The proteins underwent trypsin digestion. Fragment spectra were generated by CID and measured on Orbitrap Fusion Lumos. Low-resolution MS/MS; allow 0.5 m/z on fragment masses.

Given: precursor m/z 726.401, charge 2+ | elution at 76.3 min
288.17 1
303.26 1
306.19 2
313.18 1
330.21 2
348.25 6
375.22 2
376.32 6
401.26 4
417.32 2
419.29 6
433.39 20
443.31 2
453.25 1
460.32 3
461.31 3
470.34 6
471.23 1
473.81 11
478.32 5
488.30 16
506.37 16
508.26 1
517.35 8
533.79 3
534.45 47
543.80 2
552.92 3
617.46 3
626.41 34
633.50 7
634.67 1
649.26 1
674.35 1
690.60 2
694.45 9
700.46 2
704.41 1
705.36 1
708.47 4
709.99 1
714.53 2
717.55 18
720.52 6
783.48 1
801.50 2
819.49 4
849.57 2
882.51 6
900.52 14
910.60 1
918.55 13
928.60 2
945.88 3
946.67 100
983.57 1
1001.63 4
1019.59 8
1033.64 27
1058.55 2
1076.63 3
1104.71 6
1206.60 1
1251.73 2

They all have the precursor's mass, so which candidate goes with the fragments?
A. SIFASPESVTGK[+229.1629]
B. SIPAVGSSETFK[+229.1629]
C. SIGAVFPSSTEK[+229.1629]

The answer is A.

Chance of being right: 99%
Assignments:
| m/z | ion |
|---|---|
| 348.25 | b3 |
| 376.32 | y1 |
| 401.26 | b4-H2O |
| 419.29 | b4 |
| 433.39 | y2 |
| 473.81 | y7^2+ |
| 478.32 | a5 |
| 488.30 | b5-H2O |
| 506.37 | b5 |
| 534.45 | y3 |
| 552.92 | y9^2+ |
| 617.46 | y10-H2O^2+ |
| 626.41 | y10^2+ |
| 633.50 | y4 |
| 634.67 | y4 isotope |
| 714.53 | b7-H2O |
| 717.55 | p-H2O^2+ |
| 720.52 | y5 |
| 801.50 | b8-H2O |
| 819.49 | b8 |
| 849.57 | y6 |
| 900.52 | b9-H2O |
| 918.55 | b9 |
| 946.67 | y7 |
| 1001.63 | b10-H2O |
| 1019.59 | b10 |
| 1033.64 | y8 |
| 1076.63 | b11 |
| 1104.71 | y9 |